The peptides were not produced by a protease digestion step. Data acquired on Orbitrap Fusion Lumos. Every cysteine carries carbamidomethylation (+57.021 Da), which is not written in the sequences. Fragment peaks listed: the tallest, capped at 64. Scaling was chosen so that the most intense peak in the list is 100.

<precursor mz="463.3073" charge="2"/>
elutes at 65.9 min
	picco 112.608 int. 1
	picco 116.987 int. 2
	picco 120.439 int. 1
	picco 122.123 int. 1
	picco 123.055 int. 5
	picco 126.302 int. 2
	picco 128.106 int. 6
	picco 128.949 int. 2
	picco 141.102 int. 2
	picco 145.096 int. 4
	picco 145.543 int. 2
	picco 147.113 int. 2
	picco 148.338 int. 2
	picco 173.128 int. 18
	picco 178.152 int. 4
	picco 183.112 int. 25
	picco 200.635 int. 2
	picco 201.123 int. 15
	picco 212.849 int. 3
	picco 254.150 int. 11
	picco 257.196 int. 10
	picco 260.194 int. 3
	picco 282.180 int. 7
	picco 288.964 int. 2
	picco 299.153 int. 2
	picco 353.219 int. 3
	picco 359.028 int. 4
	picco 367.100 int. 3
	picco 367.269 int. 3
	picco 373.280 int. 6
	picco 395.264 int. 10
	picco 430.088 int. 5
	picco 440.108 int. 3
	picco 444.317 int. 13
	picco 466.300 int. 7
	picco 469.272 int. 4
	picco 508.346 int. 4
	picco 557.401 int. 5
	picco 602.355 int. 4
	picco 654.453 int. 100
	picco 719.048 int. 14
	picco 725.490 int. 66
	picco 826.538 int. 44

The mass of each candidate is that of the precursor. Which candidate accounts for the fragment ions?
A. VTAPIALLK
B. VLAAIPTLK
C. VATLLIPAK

(A)
Count of matched b and y ions: 9 for A, 3 for B and 3 for C.

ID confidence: very strong, 98%
Matched peaks:
147.11 → y1
173.13 → a2
183.11 → b2-H2O
201.12 → b2
254.15 → b3-H2O
260.19 → y2
282.18 → internal-API
353.22 → internal-APIA
373.28 → y3
395.26 → internal-PIAL
444.32 → y4
508.35 → internal-PIALL
557.40 → y5
654.45 → y6
725.49 → y7
826.54 → y8